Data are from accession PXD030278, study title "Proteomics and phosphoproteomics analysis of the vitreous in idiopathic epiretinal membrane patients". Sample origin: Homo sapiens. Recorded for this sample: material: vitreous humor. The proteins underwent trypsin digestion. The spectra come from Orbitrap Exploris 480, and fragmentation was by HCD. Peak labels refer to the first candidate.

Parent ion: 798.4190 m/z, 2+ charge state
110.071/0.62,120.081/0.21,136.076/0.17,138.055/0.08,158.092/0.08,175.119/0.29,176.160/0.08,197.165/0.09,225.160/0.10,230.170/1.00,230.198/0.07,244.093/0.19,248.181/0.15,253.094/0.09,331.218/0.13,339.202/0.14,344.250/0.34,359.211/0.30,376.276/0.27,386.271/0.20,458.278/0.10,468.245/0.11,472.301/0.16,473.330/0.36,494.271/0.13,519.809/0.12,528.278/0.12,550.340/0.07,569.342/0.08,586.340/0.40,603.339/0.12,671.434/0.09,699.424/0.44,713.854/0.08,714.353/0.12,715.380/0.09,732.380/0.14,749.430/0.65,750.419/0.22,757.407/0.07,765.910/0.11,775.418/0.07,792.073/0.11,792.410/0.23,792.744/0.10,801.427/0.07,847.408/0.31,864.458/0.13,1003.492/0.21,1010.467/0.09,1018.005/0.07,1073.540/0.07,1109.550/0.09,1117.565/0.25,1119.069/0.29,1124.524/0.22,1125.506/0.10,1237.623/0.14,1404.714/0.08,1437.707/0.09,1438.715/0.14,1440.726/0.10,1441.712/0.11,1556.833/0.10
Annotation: [(175.119, "y1"), (749.430, "y6"), (864.458, "y7"), (1237.623, "y10"), (359.211, "b1"), (472.301, "b2"), (603.339, "b3"), (732.380, "b4"), (847.408, "b5"), (1010.467, "b6"), (1124.524, "b7"), (158.092, "y1-NH3"), (569.342, "y5-NH3"), (1404.714, "b10-NH3"), (331.218, "a1"), (136.076, "immonium Y"), (230.170, "tag ion")]
Suggested sequence: (tmt)-EIMEN(deam)YNIALR (secure, 99%)
Chemical formula: C67[13C]4H115N16[15N]O22S | Calculated monoisotopic mass: 1594.8228 Da | Matched intensity: 35% | Cleavages seen: 8 of 10 | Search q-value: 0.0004 | Measured neutral mass: 1594.823 Da